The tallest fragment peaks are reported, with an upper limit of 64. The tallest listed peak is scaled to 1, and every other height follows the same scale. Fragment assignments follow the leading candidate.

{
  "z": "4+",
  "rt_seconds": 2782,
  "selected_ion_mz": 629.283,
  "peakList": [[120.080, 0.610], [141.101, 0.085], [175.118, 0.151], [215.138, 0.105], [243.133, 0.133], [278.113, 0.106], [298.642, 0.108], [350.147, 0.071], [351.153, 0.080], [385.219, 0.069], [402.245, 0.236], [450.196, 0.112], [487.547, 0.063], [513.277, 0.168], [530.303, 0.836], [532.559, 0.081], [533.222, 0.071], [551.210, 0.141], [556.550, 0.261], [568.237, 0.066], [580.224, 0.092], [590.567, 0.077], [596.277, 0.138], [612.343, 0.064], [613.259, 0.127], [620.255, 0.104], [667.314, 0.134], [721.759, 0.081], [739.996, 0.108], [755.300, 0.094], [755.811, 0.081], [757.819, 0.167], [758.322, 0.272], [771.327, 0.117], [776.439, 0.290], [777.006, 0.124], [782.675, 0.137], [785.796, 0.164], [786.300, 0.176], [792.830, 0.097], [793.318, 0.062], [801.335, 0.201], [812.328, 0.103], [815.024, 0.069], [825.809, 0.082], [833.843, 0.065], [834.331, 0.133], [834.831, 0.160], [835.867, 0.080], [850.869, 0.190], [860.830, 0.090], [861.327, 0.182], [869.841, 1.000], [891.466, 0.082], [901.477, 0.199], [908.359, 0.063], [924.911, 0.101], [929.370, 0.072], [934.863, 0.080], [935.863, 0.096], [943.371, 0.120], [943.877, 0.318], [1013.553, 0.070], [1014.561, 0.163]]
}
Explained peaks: 175.118 (y1 +R) | 402.245 (y3 +NL) | 530.303 (y4 +Q) | 776.439 (y6 +FV) | 891.466 (y7 +D) | 757.819 (y12^2) | 801.335 (y13^2 +S) | 850.869 (y14^2 +V) | 596.277 (b6) | 667.314 (b7 +A) | 385.219 (y3-NH3) | 513.277 (y4-NH3) | 612.343 (y5-NH3) | 792.830 (y13-NH3^2) | 141.101 (a2) | 120.080 (immonium F) | 758.322 (y12^2 iso1)
Top candidate: APQANNAFVSPEMNNDFVQNLR with a calcium ion in place of two protons (+37.947 Da) (unlocalised)
Estimated confidence: 0.40
Alternative assignments: -

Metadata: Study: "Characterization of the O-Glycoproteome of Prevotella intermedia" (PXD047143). The specimen is from Prevotella intermedia ATCC 25611 = DSM 20706. Experimental condition: strain: ATCC 25611. Proteins were digested with trypsin. The experiment used Orbitrap Fusion Lumos as its mass spectrometer.